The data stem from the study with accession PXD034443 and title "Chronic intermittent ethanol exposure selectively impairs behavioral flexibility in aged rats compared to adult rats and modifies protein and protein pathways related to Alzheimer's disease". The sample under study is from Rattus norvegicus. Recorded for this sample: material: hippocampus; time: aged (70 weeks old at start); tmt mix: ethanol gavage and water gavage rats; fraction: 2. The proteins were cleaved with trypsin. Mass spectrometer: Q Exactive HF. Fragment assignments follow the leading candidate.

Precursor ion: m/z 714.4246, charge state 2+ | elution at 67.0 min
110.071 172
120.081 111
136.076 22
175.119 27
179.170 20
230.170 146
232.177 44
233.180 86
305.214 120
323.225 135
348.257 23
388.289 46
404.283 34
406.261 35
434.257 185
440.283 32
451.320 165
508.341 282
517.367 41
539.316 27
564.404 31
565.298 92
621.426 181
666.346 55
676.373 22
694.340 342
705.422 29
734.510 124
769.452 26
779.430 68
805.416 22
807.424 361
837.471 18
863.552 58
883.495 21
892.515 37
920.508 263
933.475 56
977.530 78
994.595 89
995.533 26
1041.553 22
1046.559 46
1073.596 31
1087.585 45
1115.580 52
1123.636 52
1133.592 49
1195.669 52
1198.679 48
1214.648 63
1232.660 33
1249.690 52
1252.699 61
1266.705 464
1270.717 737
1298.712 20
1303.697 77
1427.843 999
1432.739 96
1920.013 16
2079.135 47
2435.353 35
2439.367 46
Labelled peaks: precursor 1427.843, b4 807.424, b3 694.340, y2 508.341, b5 920.508, b1 434.257, y3 621.426, y1 451.320, y4 734.510, cleaved tag 305.214, b2 565.298, y6 994.595, b6 977.530, a4 779.430, y5 863.552, a3 666.346, a5 892.515, a1 406.261, precursor-H2O^2 705.422
Rank 1: [TMTpro]-EMELLGK[TMTpro]
Assignment confidence: 0.99
PTMs: a TMTpro tag on the N-terminus and a TMTpro tag on K7 | Chemical formula: C51[13C]14H112N10[15N]4O18S | Monoisotopic mass: 1426.8351 Da | Precursor error: -0.3 ppm | Explained intensity: 52% | Protein match: Autophagy-related protein 16-1 (Atg16l1, A0A0G2K9U6) | Protein positions: 500-506 | Measured neutral mass: 1426.835 Da | Residues whose order the peaks leave open: none